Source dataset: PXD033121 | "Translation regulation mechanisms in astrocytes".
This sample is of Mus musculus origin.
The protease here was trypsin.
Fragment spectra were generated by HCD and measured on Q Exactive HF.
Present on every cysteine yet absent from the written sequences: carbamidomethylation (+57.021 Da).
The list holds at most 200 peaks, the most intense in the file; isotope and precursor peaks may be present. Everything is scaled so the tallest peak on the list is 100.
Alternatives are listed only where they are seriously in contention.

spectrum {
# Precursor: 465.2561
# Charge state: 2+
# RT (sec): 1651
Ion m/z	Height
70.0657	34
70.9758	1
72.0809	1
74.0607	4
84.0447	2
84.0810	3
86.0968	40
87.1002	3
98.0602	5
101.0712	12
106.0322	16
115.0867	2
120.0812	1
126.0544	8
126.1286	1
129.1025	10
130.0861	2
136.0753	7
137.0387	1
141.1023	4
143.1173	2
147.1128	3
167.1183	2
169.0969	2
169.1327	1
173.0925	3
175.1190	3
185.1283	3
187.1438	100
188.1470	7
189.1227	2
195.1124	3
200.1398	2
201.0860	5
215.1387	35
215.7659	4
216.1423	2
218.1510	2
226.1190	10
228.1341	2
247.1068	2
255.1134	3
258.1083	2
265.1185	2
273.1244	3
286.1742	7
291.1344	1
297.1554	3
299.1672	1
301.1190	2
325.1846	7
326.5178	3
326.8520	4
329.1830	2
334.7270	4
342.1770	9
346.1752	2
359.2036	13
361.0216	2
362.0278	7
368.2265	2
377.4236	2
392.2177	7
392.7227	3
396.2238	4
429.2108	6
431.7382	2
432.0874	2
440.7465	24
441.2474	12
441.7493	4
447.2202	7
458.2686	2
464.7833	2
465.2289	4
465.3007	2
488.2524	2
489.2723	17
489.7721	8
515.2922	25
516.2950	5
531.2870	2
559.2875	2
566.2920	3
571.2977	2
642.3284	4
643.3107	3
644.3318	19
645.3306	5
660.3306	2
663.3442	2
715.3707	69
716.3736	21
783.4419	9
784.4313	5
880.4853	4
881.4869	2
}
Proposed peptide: TLAEGVPSR (99%)
Elemental formula: C39H68N12O14; Error: -0.2 ppm; Bond coverage: 6 of 8; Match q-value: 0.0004; Precursor neutral mass: 928.498 Da
Ion assignments: 175.1190 y1; 359.2036 y3; 458.2686 y4; 515.2922 y5; 644.3318 y6; 715.3707 y7; 215.1387 b2; 286.1742 b3; 571.2977 b6; 342.1770 y3-NH3; 74.0607 a1; 187.1438 a2; 173.0925 int AE-CO; 185.1283 int LA; 201.0860 int AE; 258.1083 int AEG; 70.0657 P immonium; 72.0809 V immonium; 84.0447 E-H2O immonium; 86.0968 L/I immonium; 87.1002 L/I immonium 13C; 188.1470 a2 13C; 216.1423 b2 13C; 516.2950 y5 13C; 645.3306 y6 13C; 716.3736 y7 13C